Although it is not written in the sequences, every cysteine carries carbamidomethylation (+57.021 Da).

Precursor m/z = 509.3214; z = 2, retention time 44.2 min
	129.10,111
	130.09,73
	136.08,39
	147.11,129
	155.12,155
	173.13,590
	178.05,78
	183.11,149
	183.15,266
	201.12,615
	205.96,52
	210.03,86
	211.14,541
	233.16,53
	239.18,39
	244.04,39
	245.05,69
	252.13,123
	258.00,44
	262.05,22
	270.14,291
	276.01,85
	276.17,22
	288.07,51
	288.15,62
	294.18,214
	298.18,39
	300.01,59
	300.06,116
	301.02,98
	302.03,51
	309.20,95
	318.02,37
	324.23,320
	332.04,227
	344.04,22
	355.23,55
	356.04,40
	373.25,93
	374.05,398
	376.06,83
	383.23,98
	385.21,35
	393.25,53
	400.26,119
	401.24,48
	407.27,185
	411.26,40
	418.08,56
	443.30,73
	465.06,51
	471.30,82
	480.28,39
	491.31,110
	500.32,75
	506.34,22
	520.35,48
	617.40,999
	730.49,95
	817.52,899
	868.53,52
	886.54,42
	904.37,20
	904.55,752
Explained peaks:
ion	m/z
y1	147.11
y2	294.18
y3	407.27
y4	520.35
y5	617.40
y5++	309.20
y6	730.49
y7	817.52
y8	904.55
b2	201.12
b3	288.15
b4	401.24
y1-H2O	129.10
y1-NH3	130.09
y2-H2O	276.17
y7-H2O++	400.26
y8-H2O	886.54
b2-H2O	183.11
b3-H2O	270.14
b4-H2O	383.23
b5-H2O	480.28
a2	173.13
a4	373.25
precursor-H2O++	500.32
internal IP-CO	183.15
internal IP	211.14
internal SIP	298.18
internal IPL	324.23
internal SSIP	385.21
internal SIPL	411.26
internal PLLF	471.30
Proposed peptide: ISSIPLLFK (confidence 0.99)
Chemical formula: C50H84N10O12
Theoretical neutral mass: 1016.6270 Da
Matched intensity: 74%
Species: Dictyostelium discoideum

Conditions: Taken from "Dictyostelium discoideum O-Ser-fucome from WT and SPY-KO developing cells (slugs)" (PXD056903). Sample source (organism): Dictyostelium discoideum. The sample: strain: AX3; genotype: wild type; treatment: immunoprecipitation with anti-O-Ser-fucose antibody; extract: anti-FOS immunoprecipitate. Digestion enzyme: trypsin. Peptides were fragmented with HCD and the spectra were recorded on Q Exactive Plus.